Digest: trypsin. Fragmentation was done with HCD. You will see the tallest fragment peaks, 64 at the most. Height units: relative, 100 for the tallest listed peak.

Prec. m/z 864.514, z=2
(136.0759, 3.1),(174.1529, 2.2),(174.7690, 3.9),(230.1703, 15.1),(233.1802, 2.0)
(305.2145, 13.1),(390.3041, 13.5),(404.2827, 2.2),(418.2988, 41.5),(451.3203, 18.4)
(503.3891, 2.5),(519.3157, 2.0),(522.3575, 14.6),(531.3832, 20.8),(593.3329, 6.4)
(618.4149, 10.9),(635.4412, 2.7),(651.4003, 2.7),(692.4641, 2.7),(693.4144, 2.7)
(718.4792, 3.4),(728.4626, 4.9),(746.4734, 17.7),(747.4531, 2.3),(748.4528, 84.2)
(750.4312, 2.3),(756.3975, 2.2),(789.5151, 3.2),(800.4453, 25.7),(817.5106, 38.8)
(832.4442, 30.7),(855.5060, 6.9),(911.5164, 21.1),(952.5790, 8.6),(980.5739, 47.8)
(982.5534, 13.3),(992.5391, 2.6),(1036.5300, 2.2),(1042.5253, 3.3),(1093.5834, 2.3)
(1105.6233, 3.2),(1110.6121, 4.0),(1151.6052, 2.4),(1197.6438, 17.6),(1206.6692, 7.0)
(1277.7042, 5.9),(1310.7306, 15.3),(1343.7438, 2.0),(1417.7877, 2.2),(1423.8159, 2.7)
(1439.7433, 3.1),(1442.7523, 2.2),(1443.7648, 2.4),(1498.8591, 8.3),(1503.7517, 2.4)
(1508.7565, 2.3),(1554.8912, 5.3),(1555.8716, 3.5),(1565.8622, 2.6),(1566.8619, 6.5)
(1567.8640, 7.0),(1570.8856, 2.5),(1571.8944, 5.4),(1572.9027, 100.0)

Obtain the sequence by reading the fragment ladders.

A neutral mass of 1727.013 Da follows from the precursor at m/z 864.514 with charge 2+.

Reading the y ions from the C-terminus, with water plus a proton (19.018) as the start:
y1 451.3203: +432.3025 = K(+304.21)
y2 522.3575: +71.0372 = A
y3 651.4003: +129.0428 = E
y4 748.4528: +97.0525 = P
y5 911.5164: +163.0636 = Y
y6 982.5534: +71.0370 = A
y7 1110.6121: +128.0587 = Q
y8 1197.6438: +87.0317 = S
y9 1310.7306: +113.0868 = L/I
Gap from the last y ion to MH+: 417.29 = L/I with the terminal +304.21

b fragments, read from the N-terminus, starting with one proton (1.007):
b1 418.2988: +417.2915 = L/I with the terminal +304.21
b2 531.3832: +113.0844 = L/I
b3 618.4149: +87.0317 = S
b4 746.4734: +128.0585 = Q
b5 817.5106: +71.0372 = A
b6 980.5739: +163.0633 = Y
b8 1206.6692: +226.0953 = a gap consistent with E + P
b9 1277.7042: +71.0350 = A
Remainder from the last b ion to MH+ minus water: 432.31 = K(+304.21)

The matched peptide reads [TMTpro]-IISQAYPEAK[TMTpro] and has a calculated mass of 1727.011 Da. Note that the steps do not separate L from I.

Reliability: 99%
Ions assigned:
  748.4528 y4
  980.5739 b6
  418.2988 b1
  817.5106 b5
  911.5164 y5
  531.3832 b2
  451.3203 y1
  746.4734 b4
  1197.6438 y8
  1310.7306 y9
  522.3575 y2
  390.3041 a1
  982.5534 y6
  305.2145 whole tag
  618.4149 b3
  952.5790 a6
  1206.6692 b8
  855.5060 precursor-18^2
  1277.7042 b9
  728.4626 b4-18
  1110.6121 y7
  718.4792 a4
  789.5151 a5
  136.0759 Imm-Y
  651.4003 y3
  503.3891 a2
  1093.5834 y7-17